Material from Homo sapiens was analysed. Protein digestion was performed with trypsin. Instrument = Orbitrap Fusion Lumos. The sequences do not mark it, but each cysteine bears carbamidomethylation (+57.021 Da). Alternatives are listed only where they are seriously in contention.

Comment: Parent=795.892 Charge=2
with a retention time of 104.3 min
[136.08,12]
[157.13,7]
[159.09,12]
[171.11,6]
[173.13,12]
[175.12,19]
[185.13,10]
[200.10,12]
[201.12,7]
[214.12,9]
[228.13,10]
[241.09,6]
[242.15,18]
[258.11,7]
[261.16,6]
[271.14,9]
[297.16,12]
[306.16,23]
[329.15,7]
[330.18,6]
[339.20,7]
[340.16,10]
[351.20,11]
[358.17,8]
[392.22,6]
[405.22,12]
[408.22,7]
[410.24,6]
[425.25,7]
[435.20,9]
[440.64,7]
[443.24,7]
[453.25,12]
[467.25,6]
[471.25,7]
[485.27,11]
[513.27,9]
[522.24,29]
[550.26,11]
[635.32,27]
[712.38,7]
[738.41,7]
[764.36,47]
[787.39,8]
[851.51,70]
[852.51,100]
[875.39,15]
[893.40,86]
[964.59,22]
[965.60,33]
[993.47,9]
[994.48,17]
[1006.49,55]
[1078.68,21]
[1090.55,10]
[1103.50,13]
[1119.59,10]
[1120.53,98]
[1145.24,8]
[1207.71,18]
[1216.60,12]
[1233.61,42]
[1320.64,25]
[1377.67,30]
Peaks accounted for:
- 175.12: y1 +R
- 306.16: y2 +M
- 435.20: y3 +E
- 522.24: y4 +S
- 635.32: y5 +L
- 764.36: y6 +E
- 893.40: y7 +E
- 1006.49: y8 +L
- 1120.53: y9 +N
- 1233.61: y10 +L
- 1320.64: y11 +S
- 1377.67: y12 +G
- 214.12: b3 +GGV
- 271.14: b4 +G
- 358.17: b5 +S
- 471.25: b6 +L
- 875.39: y7-18
- 1103.50: y9-17
- 1216.60: y10-17
- 340.16: b5-18
- 453.25: b6-18
- 330.18: a5
- 173.13: internal SL-28
- 201.12: internal SL
- 228.13: internal LN
Assignment: GGVGSLNLEELSEMR
Conf.: very strong
Mods: none; Elemental formula: C65H111N19O25S; Explained intensity: 53%; Bond coverage: 12 of 14; Measured neutral mass: 1589.769 Da; Specificity: one end was not made by the enzyme; Residues whose order the peaks leave open: G1-V3